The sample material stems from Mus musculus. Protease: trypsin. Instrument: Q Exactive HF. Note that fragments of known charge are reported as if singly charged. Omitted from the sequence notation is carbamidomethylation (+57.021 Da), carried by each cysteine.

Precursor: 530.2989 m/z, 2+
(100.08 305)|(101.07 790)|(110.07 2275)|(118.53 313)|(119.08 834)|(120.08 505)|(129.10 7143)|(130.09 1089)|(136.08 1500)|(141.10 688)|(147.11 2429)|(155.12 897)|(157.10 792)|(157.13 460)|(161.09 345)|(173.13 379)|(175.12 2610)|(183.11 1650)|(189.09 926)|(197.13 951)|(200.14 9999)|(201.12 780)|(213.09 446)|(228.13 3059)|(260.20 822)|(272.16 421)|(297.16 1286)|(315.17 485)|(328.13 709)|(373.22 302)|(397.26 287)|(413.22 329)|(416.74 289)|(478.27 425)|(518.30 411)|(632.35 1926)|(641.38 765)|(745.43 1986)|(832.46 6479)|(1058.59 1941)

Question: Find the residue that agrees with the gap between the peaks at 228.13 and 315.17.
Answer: The step is 87.04; serine (S) has residue mass 87.03 and matches it.

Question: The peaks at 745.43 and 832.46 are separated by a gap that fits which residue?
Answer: The separation is 87.03, consistent with serine (S) at residue mass 87.03.

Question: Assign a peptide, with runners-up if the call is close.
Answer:
* NLSLNTNKR - high, 99%

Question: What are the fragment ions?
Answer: 175.12 y1, 518.30 y4, 632.35 y5, 745.43 y6, 373.22 y6²⁺, 832.46 y7, 416.74 y7²⁺, 228.13 b2, 315.17 b3, 297.16 b3-H2O, 200.14 a2, 173.13 internal LS-CO, 183.11 internal LS-H2O, 201.12 internal LS